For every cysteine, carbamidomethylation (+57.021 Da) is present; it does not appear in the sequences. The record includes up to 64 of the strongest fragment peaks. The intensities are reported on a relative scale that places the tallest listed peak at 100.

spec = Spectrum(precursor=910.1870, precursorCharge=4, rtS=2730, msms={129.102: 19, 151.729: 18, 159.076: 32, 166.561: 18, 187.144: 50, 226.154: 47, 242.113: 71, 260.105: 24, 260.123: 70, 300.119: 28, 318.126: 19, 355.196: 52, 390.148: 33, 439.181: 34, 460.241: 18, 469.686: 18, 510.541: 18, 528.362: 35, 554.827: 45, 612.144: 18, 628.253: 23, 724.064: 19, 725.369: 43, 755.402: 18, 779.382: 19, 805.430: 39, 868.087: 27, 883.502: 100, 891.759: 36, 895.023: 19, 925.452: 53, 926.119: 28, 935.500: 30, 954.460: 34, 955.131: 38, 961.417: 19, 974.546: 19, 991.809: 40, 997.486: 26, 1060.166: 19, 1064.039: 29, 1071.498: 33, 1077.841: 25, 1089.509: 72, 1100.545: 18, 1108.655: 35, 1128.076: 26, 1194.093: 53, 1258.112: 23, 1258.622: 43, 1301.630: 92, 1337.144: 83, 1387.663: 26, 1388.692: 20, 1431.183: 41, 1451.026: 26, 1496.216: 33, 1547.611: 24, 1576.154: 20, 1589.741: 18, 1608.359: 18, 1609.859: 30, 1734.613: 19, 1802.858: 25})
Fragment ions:
  528.362 y4
  883.502 y7
  1108.655 y9
  554.827 y9^2+
  1609.859 y14
  805.430 y14^2+
  1064.039 y18^2+
  1128.076 y19^2+
  1258.112 y21^2+
  1301.630 y22^2+
  868.087 y22^3+
  1337.144 y23^2+
  891.759 y23^3+
  1387.663 y24^2+
  925.452 y24^3+
  1431.183 y25^2+
  954.460 y25^3+
  997.486 y26^3+
  1589.741 y28^2+
  1060.166 y28^3+
  159.076 b2
  260.123 b3
  460.241 b5
  129.102 y1-H2O
  242.113 b3-H2O
  355.196 b4-H2O
  226.154 internal PK
  260.105 internal MQ
  1258.622 y21^2+ M+1
Proposed peptides:
#1 SATLSSTESTASEMQEEMKGSVEEPKPEEPKRK: 0.90
Molecular formula: C149H249N41O60S2 | Mass error: +1.5 ppm | Cleavages seen: 15 of 32 | Stretches of unproven order: S1-A2, L4-S5, S6-T7, E13-M14, E16-K19, G20-E24, P25-K26, P27-E29, P30-K33

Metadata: The origin of the sample is Homo sapiens. Proteins were digested with trypsin. Fragmentation was done with HCD.